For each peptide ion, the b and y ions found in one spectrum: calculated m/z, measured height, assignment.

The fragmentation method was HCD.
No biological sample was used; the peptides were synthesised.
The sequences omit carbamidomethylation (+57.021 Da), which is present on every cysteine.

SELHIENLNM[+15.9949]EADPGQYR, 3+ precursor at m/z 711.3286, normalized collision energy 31
175.12 Th / 30 <y1>, 217.08 Th / 4 <b2>, 310.66 Th / 18 <y5 2+>, 338.18 Th / 5 <y2>, 466.24 Th / 5 <y3>, 467.22 Th / 9 <b4>, 468.21 Th / 3 <y8 2+>, 468.74 Th / 1 <b8 2+>, 523.26 Th / 7 <y4>, 525.76 Th / 2 <b9 2+>,
541.73 Th / 2 <y9 2+>, 580.31 Th / 10 <b5>, 599.28 Th / 11 <b10 2+>, 620.32 Th / 100 <y5>, 655.30 Th / 6 <y11 2+>, 699.32 Th / 3 <b12 2+>, 709.35 Th / 7 <b6>, 735.34 Th / 15 <y6>, 805.36 Th / 2 <b14 2+>, 806.38 Th / 13 <y7>,
823.39 Th / 17 <b7>, 935.42 Th / 9 <y8>, 936.48 Th / 16 <b8>, 1050.52 Th / 7 <b9>, 1082.46 Th / 1 <y9>, 1197.56 Th / 5 <b10>, 1326.60 Th / 1 <b11>, 1512.66 Th / 2 <b13>

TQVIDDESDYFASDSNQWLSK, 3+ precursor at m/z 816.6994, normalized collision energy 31
147.11 Th / 82 <y1>, 230.11 Th / 59 <b2>, 234.14 Th / 26 <y2>, 329.18 Th / 56 <b3>, 347.23 Th / 46 <y3>, 442.27 Th / 6 <b4>, 489.24 Th / 1 <y8 2+>, 533.31 Th / 20 <y4>, 557.29 Th / 3 <b5>, 862.44 Th / 31 <y7>,
888.39 Th / 3 <b8>, 946.40 Th / 4 <y16 2+>, 977.47 Th / 21 <y8>, 1003.42 Th / 47 <b9>, 1064.50 Th / 100 <y9>, 1135.54 Th / 13 <y10>, 1166.48 Th / 15 <b10>, 1282.61 Th / 3 <y11>

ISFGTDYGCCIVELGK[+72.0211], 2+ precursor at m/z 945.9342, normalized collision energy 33
201.12 Th / 12 <b2>, 276.16 Th / 41 <y2>, 348.19 Th / 25 <b3>, 389.24 Th / 78 <y3>, 405.21 Th / 95 <b4>, 841.37 Th / 7 <b8>, 1615.71 Th / 100 <b14>

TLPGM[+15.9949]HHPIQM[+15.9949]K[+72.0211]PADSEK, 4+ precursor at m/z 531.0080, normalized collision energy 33
147.11 Th / 17 <y1>, 215.14 Th / 22 <b2>, 323.66 Th / 13 <y6 2+>, 363.19 Th / 18 <y3>, 444.21 Th / 2 <b8 2+>, 478.21 Th / 18 <y4>, 549.25 Th / 15 <y5>, 564.78 Th / 7 <b10 2+>, 617.80 Th / 3 <y10 2+>, 636.30 Th / 11 <y16 3+>,
638.30 Th / 3 <b11 2+>, 646.30 Th / 100 <y6>, 666.33 Th / 6 <y11 2+>, 846.42 Th / 6 <y7>, 993.46 Th / 3 <y8>, 1121.51 Th / 3 <y9>

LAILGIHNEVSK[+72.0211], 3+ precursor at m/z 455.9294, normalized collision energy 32
110.07 Th / 15 <y1 2+>, 185.13 Th / 91 <b2>, 298.21 Th / 14 <b3>, 359.73 Th / 1 <b7 2+>, 393.19 Th / 31 <y6 2+>, 449.74 Th / 4 <y7 2+>, 468.32 Th / 1 <b5>, 478.25 Th / 70 <y8 2+>, 534.28 Th / 7 <y4>, 534.79 Th / 100 <y9 2+>,
591.33 Th / 39 <y10 2+>, 626.85 Th / 42 <y11 2+>, 648.32 Th / 25 <y5>, 785.38 Th / 51 <y6>, 898.46 Th / 5 <y7>, 955.48 Th / 47 <y8>, 1068.57 Th / 23 <y9>

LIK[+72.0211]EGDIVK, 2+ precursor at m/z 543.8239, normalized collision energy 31
147.11 Th / 20 <y1>, 227.18 Th / 18 <b2>, 246.18 Th / 10 <y2>, 359.27 Th / 9 <y3>, 421.24 Th / 1 <b7 2+>, 427.29 Th / 12 <b3>, 430.74 Th / 18 <y7 2+>, 474.29 Th / 1 <y4>, 487.28 Th / 21 <y8 2+>, 531.31 Th / 20 <y5>,
556.33 Th / 1 <b4>, 613.36 Th / 1 <b5>, 660.36 Th / 39 <y6>, 728.38 Th / 5 <b6>, 841.47 Th / 2 <b7>, 860.47 Th / 100 <y7>, 940.53 Th / 1 <b8>, 973.56 Th / 10 <y8>

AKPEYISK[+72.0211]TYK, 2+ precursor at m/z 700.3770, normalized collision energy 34
147.11 Th / 19 <y1>, 200.14 Th / 30 <b2>, 310.18 Th / 10 <y2>, 411.22 Th / 19 <y3>, 600.81 Th / 50 <y9 2+>, 611.34 Th / 14 <y4>, 698.37 Th / 61 <y5>, 811.46 Th / 28 <y6>, 974.52 Th / 89 <y7>, 1103.56 Th / 32 <y8>,
1200.61 Th / 100 <y9>

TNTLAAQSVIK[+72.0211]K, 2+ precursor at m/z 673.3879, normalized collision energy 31
147.11 Th / 100 <y1>, 216.10 Th / 57 <b2>, 317.15 Th / 26 <b3>, 347.23 Th / 27 <y2>, 430.23 Th / 15 <b4>, 460.31 Th / 19 <y3>, 501.27 Th / 8 <b5>, 646.41 Th / 19 <y5>, 700.36 Th / 1 <b7>, 774.47 Th / 4 <y6>,
845.51 Th / 34 <y7>, 916.55 Th / 52 <y8>, 1029.63 Th / 15 <y9>, 1130.68 Th / 18 <y10>

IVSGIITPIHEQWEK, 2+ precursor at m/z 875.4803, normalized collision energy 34
147.11 Th / 11 <y1>, 213.16 Th / 33 <b2>, 276.16 Th / 7 <y2>, 300.19 Th / 5 <b3>, 357.21 Th / 33 <b4>, 462.23 Th / 6 <y3>, 470.30 Th / 19 <b5>, 533.77 Th / 12 <y8 2+>, 583.38 Th / 3 <b6>, 584.29 Th / 10 <y9 2+>,
590.29 Th / 11 <y4>, 640.84 Th / 2 <y10 2+>, 684.43 Th / 2 <b7>, 719.34 Th / 18 <y5>, 725.89 Th / 2 <y12 2+>, 769.40 Th / 7 <y13 2+>, 818.94 Th / 2 <y14 2+>, 856.39 Th / 37 <y6>, 969.48 Th / 6 <y7>, 1066.53 Th / 100 <y8>,
1167.58 Th / 57 <y9>, 1280.66 Th / 52 <y10>, 1288.73 Th / 3 <b12>, 1393.75 Th / 6 <y11>, 1450.77 Th / 8 <y12>, 1537.80 Th / 38 <y13>, 1636.87 Th / 2 <y14>

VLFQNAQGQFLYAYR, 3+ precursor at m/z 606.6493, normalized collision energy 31
175.12 Th / 37 <y1>, 213.16 Th / 27 <b2>, 286.64 Th / 4 <y4 2+>, 338.18 Th / 9 <y2>, 343.19 Th / 3 <y5 2+>, 360.23 Th / 7 <b3>, 409.22 Th / 42 <y3>, 488.29 Th / 7 <b4>, 572.28 Th / 100 <y4>, 573.29 Th / 29 <y9 2+>,
602.33 Th / 15 <b5>, 673.37 Th / 13 <b6>, 685.37 Th / 53 <y5>, 801.43 Th / 7 <b7>, 832.44 Th / 45 <y6>, 858.45 Th / 5 <b8>, 960.49 Th / 5 <y7>, 986.51 Th / 8 <b9>, 1017.52 Th / 17 <y8>, 1133.57 Th / 7 <b10>,
1145.57 Th / 5 <y9>, 1246.66 Th / 1 <b11>, 1330.65 Th / 1 <y11>

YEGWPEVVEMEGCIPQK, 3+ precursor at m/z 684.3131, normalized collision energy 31
138.09 Th / 1 <y2 2+>, 147.11 Th / 72 <y1>, 275.17 Th / 17 <y2>, 293.11 Th / 30 <b2>, 323.17 Th / 5 <y5 2+>, 350.13 Th / 12 <b3>, 372.22 Th / 100 <y3>, 536.21 Th / 15 <b4>, 546.25 Th / 2 <y9 2+>, 595.78 Th / 6 <y10 2+>,
645.34 Th / 9 <y5>, 702.36 Th / 47 <y6>, 758.36 Th / 3 <y13 2+>, 762.31 Th / 20 <b6>, 831.40 Th / 38 <y7>, 861.38 Th / 21 <b7>, 960.45 Th / 15 <b8>, 962.44 Th / 15 <y8>, 1089.49 Th / 5 <b9>, 1091.49 Th / 14 <y9>,
1190.55 Th / 10 <y10>, 1289.62 Th / 4 <y11>, 1418.67 Th / 1 <y12>

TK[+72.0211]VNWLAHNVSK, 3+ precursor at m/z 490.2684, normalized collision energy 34
147.11 Th / 100 <y1>, 201.12 Th / 36 <b3 2+>, 234.14 Th / 31 <y2>, 258.14 Th / 9 <b4 2+>, 302.17 Th / 63 <b2>, 333.21 Th / 9 <y3>, 401.24 Th / 25 <b3>, 447.26 Th / 25 <y4>, 515.28 Th / 13 <b4>, 534.78 Th / 14 <y9 2+>,
584.32 Th / 49 <y5>, 584.32 Th / 49 <y10 2+>, 655.35 Th / 80 <y6>, 684.38 Th / 10 <y11 2+>, 701.36 Th / 19 <b5>, 768.44 Th / 30 <y7>, 954.52 Th / 31 <y8>, 1068.56 Th / 17 <y9>

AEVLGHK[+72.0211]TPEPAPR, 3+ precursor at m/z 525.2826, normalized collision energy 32
172.11 Th / 1 <y3 2+>, 175.12 Th / 8 <y1>, 201.09 Th / 63 <b2>, 220.63 Th / 12 <y4 2+>, 272.17 Th / 11 <y2>, 300.16 Th / 16 <b3>, 333.68 Th / 8 <y6 2+>, 343.21 Th / 3 <y3>, 384.21 Th / 1 <y7 2+>, 404.22 Th / 1 <b7 2+>,
413.24 Th / 2 <b4>, 440.26 Th / 100 <y4>, 454.75 Th / 2 <b8 2+>, 470.26 Th / 1 <b5>, 552.79 Th / 13 <y9 2+>, 567.79 Th / 1 <b10 2+>, 569.30 Th / 4 <y5>, 581.30 Th / 10 <y10 2+>, 616.32 Th / 1 <b11 2+>, 637.85 Th / 12 <y11 2+>,
666.36 Th / 43 <y6>, 687.38 Th / 19 <y12 2+>, 751.90 Th / 2 <y13 2+>, 767.40 Th / 11 <y7>, 807.44 Th / 14 <b7>, 908.48 Th / 11 <b8>, 967.52 Th / 13 <y8>, 1104.58 Th / 1 <y9>, 1134.58 Th / 1 <b10>, 1161.60 Th / 2 <y10>

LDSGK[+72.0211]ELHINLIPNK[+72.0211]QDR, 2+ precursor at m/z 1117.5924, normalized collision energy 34
175.12 Th / 31 <y1>, 229.12 Th / 3 <b2>, 290.15 Th / 5 <y2>, 418.20 Th / 3 <y3>, 573.29 Th / 4 <b5>, 702.33 Th / 11 <b6>, 732.36 Th / 4 <y5>, 815.41 Th / 6 <b7>, 829.42 Th / 100 <y6>, 942.50 Th / 21 <y7>,
952.47 Th / 28 <b8>, 1003.54 Th / 10 <y16 2+>, 1055.58 Th / 13 <y8>, 1065.56 Th / 14 <b9>, 1169.63 Th / 62 <y9>, 1179.60 Th / 10 <b10>, 1282.71 Th / 37 <y10>, 1292.68 Th / 16 <b11>, 1405.77 Th / 15 <b12>, 1419.77 Th / 35 <y11>,
1532.85 Th / 10 <y12>, 1661.90 Th / 4 <y13>